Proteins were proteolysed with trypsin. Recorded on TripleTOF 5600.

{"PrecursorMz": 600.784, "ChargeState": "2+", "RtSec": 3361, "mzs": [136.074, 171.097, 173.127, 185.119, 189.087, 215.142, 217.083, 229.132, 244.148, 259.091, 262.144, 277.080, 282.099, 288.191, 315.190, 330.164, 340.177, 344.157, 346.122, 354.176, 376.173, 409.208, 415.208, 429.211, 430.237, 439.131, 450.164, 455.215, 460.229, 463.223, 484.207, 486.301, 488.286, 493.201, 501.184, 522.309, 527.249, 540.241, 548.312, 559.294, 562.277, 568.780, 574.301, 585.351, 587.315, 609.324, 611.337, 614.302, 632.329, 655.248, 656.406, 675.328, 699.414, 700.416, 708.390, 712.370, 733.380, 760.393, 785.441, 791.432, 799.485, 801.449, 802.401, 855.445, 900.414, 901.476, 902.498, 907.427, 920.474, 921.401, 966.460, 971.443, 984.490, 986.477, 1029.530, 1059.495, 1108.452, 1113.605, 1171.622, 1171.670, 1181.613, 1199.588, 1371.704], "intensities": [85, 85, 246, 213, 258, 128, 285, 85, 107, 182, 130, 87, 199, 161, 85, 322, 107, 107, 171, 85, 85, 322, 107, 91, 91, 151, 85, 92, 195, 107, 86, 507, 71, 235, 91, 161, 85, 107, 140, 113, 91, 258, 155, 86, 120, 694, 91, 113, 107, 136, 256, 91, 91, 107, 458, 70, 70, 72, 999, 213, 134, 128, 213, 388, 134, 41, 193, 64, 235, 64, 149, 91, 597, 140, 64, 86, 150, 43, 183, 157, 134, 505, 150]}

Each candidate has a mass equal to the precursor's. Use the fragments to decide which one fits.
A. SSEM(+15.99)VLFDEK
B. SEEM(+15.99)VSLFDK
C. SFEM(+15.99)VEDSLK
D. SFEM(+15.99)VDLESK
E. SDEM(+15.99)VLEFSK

Which one? B, SEEM(+15.99)VSLFDK. The counts of b and y ions that match are 0 for A, 6 for B, 1 for C, 1 for D and 0 for E.

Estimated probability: 98%
Marked peaks: 262.144 -> y2, 409.208 -> y3, 609.324 -> y5, 708.390 -> y6, 217.083 -> b2, 346.122 -> b3, 791.432 -> y7-CH4SO, 920.474 -> y8-CH4SO, 966.460 -> y8-H2O, 921.401 -> b8-H2O, 189.087 -> a2, 568.780 -> precursor-CH4SO(2+)